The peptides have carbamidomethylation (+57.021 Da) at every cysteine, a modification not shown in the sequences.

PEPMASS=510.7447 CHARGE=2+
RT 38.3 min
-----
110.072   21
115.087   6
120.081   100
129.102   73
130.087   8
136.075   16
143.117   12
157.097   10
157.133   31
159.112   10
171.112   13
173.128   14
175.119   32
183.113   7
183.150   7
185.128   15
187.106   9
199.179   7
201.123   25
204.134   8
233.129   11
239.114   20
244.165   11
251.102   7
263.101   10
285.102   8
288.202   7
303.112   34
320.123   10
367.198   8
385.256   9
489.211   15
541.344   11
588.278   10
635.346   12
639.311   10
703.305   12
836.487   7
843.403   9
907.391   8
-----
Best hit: LGFDVSVHM(ox)
Match confidence: probable
Molecular formula: C45H69N11O14S
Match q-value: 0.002
Peptide ends: one end was not made by the enzyme
Order not shown by the fragments: S6-V7, H8-M9
Labelled peaks:
-----
110.072   21 (immonium H)
115.087   6 (?)
120.081   100 (immonium F)
129.102   73 (?)
130.087   8 (?)
136.075   16 (?)
143.117   12 (a2)
157.097   10 (?)
157.133   31 (?)
159.112   10 (?)
171.112   13 (b2)
173.128   14 (?)
175.119   32 (?)
183.113   7 (?)
183.150   7 (?)
185.128   15 (?)
187.106   9 (?)
199.179   7 (?)
201.123   25 (?)
204.134   8 (?)
233.129   11 (?)
239.114   20 (y2-CH4SO)
244.165   11 (?)
251.102   7 (?)
263.101   10 (?)
285.102   8 (y2-H2O)
288.202   7 (?)
303.112   34 (y2)
320.123   10 (GFD internal)
367.198   8 (?)
385.256   9 (?)
489.211   15 (y4)
541.344   11 (?)
588.278   10 (y5)
635.346   12 (?)
639.311   10 (y6-CH4SO)
703.305   12 (y6)
836.487   7 (?)
843.403   9 (?)
907.391   8 (y8)
-----

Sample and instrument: Enzyme: trypsin. These are HCD spectra acquired on Q Exactive.